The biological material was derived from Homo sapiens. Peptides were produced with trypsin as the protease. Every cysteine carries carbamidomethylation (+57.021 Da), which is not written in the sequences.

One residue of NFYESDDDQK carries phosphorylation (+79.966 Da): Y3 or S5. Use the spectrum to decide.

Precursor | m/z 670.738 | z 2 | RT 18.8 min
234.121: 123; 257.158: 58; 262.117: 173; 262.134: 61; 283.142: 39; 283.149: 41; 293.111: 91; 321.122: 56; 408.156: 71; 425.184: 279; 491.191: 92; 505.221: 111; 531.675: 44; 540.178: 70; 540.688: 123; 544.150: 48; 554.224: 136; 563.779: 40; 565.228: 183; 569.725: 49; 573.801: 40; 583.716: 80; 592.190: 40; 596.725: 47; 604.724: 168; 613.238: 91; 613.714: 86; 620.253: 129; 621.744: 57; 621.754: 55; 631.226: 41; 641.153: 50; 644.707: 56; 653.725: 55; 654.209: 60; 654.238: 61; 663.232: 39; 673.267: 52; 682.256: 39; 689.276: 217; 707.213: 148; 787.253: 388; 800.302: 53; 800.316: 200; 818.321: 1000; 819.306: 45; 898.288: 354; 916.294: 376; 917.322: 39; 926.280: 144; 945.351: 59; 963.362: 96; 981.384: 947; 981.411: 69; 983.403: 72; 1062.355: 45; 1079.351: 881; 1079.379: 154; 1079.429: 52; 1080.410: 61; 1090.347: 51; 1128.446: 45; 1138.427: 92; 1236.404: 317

Checked against b3+ at 425.184, y6+ at 787.253 and y7+ at 916.294: S5 fits, no fit for Y3. It is on S5, making the peptide NFYES[Phospho]DDDQK.

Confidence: 0.99
Fragment annotation: {"234.12": "a2+", "257.16": "y2-H2O+", "262.12": "b2+", "293.11": "internal YE", "408.16": "b3-NH3+", "425.18": "b3+", "491.19": "y8-H3PO4++", "505.22": "y4+", "531.68": "y8-NH3++", "540.18": "y8++", "554.22": "b4+", "613.71": "y9++", "620.25": "y5+", "621.75": "p-H3PO4++", "689.28": "y6-H3PO4+", "787.25": "y6+", "818.32": "y7-H3PO4+", "898.29": "y7-H2O+", "916.29": "y7+", "981.38": "y8-H3PO4+", "1079.35": "y8+", "1128.45": "y9-H3PO4+"}